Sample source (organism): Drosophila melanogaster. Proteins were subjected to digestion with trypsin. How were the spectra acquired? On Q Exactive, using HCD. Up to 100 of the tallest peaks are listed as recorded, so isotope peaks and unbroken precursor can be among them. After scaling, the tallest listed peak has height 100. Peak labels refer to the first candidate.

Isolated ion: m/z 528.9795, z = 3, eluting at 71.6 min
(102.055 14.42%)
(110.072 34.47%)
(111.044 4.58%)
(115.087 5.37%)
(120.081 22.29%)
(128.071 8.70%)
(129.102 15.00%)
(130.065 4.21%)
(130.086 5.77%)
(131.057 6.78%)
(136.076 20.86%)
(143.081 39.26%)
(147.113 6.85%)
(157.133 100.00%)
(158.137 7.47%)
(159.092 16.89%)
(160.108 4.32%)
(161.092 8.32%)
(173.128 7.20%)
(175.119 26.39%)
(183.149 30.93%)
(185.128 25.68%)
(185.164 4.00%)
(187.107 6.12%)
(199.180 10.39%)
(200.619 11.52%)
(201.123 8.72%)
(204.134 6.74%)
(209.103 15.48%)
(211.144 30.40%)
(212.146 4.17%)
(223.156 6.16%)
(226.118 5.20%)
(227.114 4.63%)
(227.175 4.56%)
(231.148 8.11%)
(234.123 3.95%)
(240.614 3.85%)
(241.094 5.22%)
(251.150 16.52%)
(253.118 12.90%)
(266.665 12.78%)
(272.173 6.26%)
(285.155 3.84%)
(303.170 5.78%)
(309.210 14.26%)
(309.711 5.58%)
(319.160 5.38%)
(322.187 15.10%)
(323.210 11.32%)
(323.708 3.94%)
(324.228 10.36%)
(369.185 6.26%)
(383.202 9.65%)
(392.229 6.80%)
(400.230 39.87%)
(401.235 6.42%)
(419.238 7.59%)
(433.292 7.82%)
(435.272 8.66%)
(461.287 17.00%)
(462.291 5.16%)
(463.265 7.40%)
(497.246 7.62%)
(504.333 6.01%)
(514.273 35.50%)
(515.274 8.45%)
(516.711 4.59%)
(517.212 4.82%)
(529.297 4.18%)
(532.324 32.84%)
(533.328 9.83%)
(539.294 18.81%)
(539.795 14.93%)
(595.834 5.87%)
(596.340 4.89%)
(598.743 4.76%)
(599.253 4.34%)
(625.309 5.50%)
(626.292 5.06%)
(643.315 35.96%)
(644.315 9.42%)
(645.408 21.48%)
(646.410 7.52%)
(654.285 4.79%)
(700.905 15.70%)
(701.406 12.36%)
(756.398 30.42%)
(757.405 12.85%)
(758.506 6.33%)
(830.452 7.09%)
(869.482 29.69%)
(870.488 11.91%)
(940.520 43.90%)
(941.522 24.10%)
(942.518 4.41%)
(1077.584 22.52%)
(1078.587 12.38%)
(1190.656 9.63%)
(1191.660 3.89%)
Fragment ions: 175.119 y1 | 400.230 y3 | 200.619 y3(2+) | 514.273 y4 | 643.315 y5 | 756.398 y6 | 869.482 y7 | 940.520 y8 | 1077.584 y9 | 539.294 y9(2+) | 1190.656 y10 | 595.834 y10(2+) | 700.905 y12(2+) | 185.128 b2 | 645.408 b6 | 323.210 b6(2+) | 383.202 y3-NH3 | 497.246 y4-NH3 | 625.309 y5-H2O | 626.292 y5-NH3 | 157.133 a2 | 183.149 internal LP-CO | 199.180 internal IL-CO | 209.103 internal HA | 211.144 internal LP | 223.156 internal LH-CO | 226.118 internal PQ | 227.175 internal IL | 251.150 internal LH | 322.187 internal LHA | 324.228 internal LPI | 435.272 internal ILHA | 461.287 internal PILH | 532.324 internal PILHA | 102.055 immonium E | 110.072 immonium H | 158.137 a2+i | 212.146 internal LP+i | 323.708 b6(2+)+i | 401.235 y3+i | 462.291 internal PILH+i | 515.274 y4+i | 533.328 internal PILHA+i | 539.795 y9(2+)+i | 596.340 y10(2+)+i | 644.315 y5+i | 646.410 b6+i | 701.406 y12(2+)+i | 757.405 y6+i | 870.488 y7+i | 941.522 y8+i | 942.518 y8+2i | 1078.587 y9+i | 1191.660 y10+i
Peptide: ALPILHALLENPQR - almost certain
Formula: C72H121N21O19
Calculated mass: 1583.9148 Da
Bonds covered: 10 of 13
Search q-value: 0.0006
Taxon: Drosophila melanogaster
Precursor neutral mass: 1583.917 Da
Peptide ends: one end was not made by the enzyme
Order not shown by the fragments: A1-L2, P3-I4, P12-Q13